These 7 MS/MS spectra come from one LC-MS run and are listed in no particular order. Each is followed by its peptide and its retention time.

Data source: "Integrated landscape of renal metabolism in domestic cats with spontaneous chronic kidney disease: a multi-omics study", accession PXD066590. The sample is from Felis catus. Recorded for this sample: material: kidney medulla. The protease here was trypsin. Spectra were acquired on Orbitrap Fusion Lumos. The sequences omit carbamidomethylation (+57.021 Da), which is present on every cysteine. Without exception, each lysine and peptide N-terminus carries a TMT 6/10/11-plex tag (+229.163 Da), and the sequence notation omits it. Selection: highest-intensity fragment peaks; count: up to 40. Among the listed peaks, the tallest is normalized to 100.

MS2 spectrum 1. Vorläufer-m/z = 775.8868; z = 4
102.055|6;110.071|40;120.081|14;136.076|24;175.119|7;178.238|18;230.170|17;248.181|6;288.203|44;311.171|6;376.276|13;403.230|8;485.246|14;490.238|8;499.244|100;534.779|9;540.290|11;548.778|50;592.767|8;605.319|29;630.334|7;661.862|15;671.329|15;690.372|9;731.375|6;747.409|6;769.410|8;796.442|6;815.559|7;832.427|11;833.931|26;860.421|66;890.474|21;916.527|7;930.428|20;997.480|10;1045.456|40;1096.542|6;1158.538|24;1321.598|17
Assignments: 175.119 (y1); 288.203 (y2); 403.230 (y3); 540.290 (y4); 671.329 (y5); 930.428 (y7); 1045.456 (y8); 1158.538 (y9); 1321.598 (y10); 731.375 (b5); 860.421 (b6); 997.480 (b7); 499.244 (b7^2); 1096.542 (b8); 548.778 (b8^2); 605.319 (b9^2); 661.862 (b10^2); 690.372 (b11^2); 769.410 (b13^2); 833.931 (b14^2); 890.474 (b15^2); 490.238 (b7-H2O^2); 832.427 (a6); 102.055 (imm(E)); 110.071 (imm(H)); 136.076 (imm(Y)); 230.170 (cleaved tag)
Matches:
#1 VEESGEHVILGTGELYLDCVMHDLR (99%)
Elution time: 148.7 minutes

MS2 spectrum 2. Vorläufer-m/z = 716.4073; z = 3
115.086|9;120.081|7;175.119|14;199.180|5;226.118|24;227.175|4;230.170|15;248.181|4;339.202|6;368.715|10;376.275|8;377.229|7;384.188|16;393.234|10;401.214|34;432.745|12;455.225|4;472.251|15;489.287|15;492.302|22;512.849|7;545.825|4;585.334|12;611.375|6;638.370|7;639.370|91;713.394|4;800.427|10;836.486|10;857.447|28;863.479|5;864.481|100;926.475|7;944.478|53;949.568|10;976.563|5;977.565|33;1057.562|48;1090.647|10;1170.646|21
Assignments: 175.119 (y1); 401.214 (y3); 472.251 (y4); 585.334 (y5); 713.394 (y6); 800.427 (y7); 857.447 (y8); 944.478 (y9); 1057.562 (y10); 1170.646 (y11); 393.234 (b1); 492.302 (b2); 639.370 (b3); 864.481 (b5); 977.565 (b6); 1090.647 (b7); 384.188 (y3-NH3); 455.225 (y4-NH3); 926.475 (y9-H2O); 611.375 (a3); 836.486 (a5); 949.568 (a6); 199.180 (internal II-CO); 226.118 (internal PQ); 227.175 (internal II); 339.202 (internal PQI); 120.081 (imm(F)); 230.170 (cleaved tag)
Matches:
#1 YVFPQIILSGSQLAPER (99%)
Elution time: 148.9 minutes

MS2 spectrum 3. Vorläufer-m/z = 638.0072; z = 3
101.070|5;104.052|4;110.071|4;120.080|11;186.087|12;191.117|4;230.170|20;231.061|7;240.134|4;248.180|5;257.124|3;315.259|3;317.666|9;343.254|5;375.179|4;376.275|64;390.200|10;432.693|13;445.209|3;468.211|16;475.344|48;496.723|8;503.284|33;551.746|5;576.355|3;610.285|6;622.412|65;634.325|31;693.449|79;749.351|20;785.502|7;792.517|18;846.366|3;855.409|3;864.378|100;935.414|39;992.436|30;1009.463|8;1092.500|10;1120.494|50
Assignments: 376.275 (y1); 475.344 (y2); 622.412 (y3); 693.449 (y4); 792.517 (y5); 390.200 (b1); 503.284 (b2); 634.325 (b3); 749.351 (b4); 864.378 (b5); 935.414 (b6); 992.436 (b7); 1120.494 (b8); 846.366 (b5-H2O); 1092.500 (a8); 186.087 (internal GQ); 231.061 (internal DD); 257.124 (internal AGQ); 101.070 (imm(Q)); 104.052 (imm(M)); 120.080 (imm(F)); 230.170 (cleaved tag)
Matches:
#1 CLMDDAGQVAFVK (99%)
Elution time: 122.4 minutes

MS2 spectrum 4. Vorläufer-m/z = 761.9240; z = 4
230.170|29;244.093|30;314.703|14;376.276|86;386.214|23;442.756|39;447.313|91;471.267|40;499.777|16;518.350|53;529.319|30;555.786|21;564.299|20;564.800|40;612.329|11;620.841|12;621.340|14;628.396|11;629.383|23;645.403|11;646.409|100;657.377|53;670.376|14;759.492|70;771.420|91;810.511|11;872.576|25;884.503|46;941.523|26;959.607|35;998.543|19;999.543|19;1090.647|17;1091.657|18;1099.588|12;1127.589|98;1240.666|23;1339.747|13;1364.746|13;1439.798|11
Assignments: 376.276 (y1); 447.313 (y2); 518.350 (y3); 646.409 (y4); 759.492 (y5); 872.576 (y6); 959.607 (y7); 1090.647 (y8); 529.319 (b3); 657.377 (b4); 771.420 (b5); 884.503 (b6); 941.523 (b7); 998.543 (b8); 1127.589 (b9); 1240.666 (b10); 1339.747 (b11); 628.396 (y4-H2O); 629.383 (y4-NH3); 1099.588 (a9); 244.093 (internal GGE); 230.170 (cleaved tag); 999.543 (b8 iso1); 1091.657 (y8 iso1)
Matches:
#1 AEVQNLGGELVVSGVDSAMSLIQAAK (99%)
Elution time: 166.4 minutes

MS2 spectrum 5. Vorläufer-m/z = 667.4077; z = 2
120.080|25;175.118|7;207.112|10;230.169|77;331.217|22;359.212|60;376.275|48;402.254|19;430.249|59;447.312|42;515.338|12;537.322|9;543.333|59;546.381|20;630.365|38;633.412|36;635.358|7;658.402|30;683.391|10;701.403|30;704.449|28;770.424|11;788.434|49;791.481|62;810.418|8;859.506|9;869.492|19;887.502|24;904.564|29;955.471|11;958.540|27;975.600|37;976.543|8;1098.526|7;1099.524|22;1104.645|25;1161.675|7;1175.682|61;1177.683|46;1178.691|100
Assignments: 376.275 (y1); 447.312 (y2); 546.381 (y3); 633.412 (y4); 704.449 (y5); 791.481 (y6); 904.564 (y7); 975.600 (y8); 359.212 (b1); 430.249 (b2); 543.333 (b3); 630.365 (b4); 701.403 (b5); 788.434 (b6); 887.502 (b7); 958.540 (b8); 683.391 (b5-H2O); 770.424 (b6-H2O); 869.492 (b7-H2O); 331.217 (a1); 402.254 (a2); 515.338 (a3); 859.506 (a7); 658.402 (p-H2O^2); 230.169 (cleaved tag)
Matches:
#1 EALSASVAK (99%)
Elution time: 38.2 minutes

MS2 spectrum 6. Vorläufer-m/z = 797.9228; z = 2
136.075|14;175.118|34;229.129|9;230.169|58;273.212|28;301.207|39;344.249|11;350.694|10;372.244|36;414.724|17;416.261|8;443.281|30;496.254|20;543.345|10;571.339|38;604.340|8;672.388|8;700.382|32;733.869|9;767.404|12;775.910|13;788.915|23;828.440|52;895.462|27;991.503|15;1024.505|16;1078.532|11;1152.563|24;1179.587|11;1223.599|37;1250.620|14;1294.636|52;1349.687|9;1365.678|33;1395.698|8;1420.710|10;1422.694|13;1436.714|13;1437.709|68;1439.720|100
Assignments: 175.118 (y1); 416.261 (y4); 604.340 (y6); 767.404 (y7); 895.462 (y8); 1024.505 (y9); 1152.563 (y10); 1223.599 (y11); 1294.636 (y12); 301.207 (b1); 372.244 (b2); 443.281 (b3); 571.339 (b4); 700.382 (b5); 828.440 (b6); 991.503 (b7); 1078.532 (b8); 1179.587 (b9); 1250.620 (b10); 1349.687 (b11); 229.129 (y2-NH3); 273.212 (a1); 344.249 (a2); 543.345 (a4); 672.388 (a5); 788.915 (p-H2O^2); 136.075 (imm(Y)); 230.169 (cleaved tag)
Matches:
#1 AAAQEQYSTAVAR (99%)
Elution time: 24.3 minutes

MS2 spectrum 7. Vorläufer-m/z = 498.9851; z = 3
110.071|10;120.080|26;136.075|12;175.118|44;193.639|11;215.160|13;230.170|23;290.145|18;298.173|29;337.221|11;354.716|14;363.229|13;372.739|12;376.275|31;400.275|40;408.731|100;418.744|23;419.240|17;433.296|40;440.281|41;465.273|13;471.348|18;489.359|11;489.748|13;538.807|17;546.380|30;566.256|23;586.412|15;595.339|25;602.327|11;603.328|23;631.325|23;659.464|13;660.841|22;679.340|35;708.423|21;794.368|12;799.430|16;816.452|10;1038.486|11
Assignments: 376.275 (y1); 433.296 (y2); 546.380 (y3); 659.464 (y4); 595.339 (b3); 298.173 (b3^2); 708.423 (b4); 354.716 (b4^2); 418.744 (b5^2); 110.071 (imm(H)); 230.170 (cleaved tag)
Matches:
#1 LHDLQLLGK (99%)
Elution time: 92.5 minutes